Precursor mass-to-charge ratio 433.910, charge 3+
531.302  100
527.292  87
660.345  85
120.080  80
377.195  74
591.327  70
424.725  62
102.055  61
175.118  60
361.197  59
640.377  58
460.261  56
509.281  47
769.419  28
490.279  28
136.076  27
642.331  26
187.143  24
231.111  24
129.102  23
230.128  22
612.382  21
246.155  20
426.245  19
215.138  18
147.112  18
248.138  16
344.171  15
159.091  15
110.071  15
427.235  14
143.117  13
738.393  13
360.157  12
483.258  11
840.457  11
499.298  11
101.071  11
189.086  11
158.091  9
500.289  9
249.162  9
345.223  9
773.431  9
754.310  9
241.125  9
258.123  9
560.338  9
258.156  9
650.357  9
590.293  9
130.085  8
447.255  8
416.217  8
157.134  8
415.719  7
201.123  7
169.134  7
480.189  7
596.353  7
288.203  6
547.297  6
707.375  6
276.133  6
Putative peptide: TRPATLEAVWR
Posterior probability: 0.99
Modified residues: none | Elemental formula: C58H94N18O16 | Theoretical neutral mass: 1298.7095 Da | Intensity explained: 58% | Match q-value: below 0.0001 | Precursor neutral mass: 1298.708 Da | Order taken from the database: T1-R2, P3-A4
Explained peaks: imm. E at 102.055; y1-NH3 at 158.091; imm. W at 159.091; y1 at 175.118; TL-CO internal at 187.143; TL internal at 215.138; b2 at 258.156; y2-NH3 at 344.171; y2 at 361.197; b4 at 426.245; y3 at 460.261; a5 at 499.298; b5-H2O at 509.281; b5 at 527.292; y4 at 531.302; y10-NH3++ at 591.327; a6 at 612.382; b6 at 640.377; y5-H2O at 642.331; precursor++ at 650.357; y5 at 660.345; b7 at 769.419; y6 at 773.431; b8 at 840.457

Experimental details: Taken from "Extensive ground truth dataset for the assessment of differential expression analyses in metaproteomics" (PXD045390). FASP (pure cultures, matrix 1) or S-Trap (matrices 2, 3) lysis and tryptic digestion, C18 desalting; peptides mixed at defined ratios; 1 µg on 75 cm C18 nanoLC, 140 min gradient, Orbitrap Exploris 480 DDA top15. Digested with trypsin. Instrument: Orbitrap Exploris 480 (fragmentation by HCD).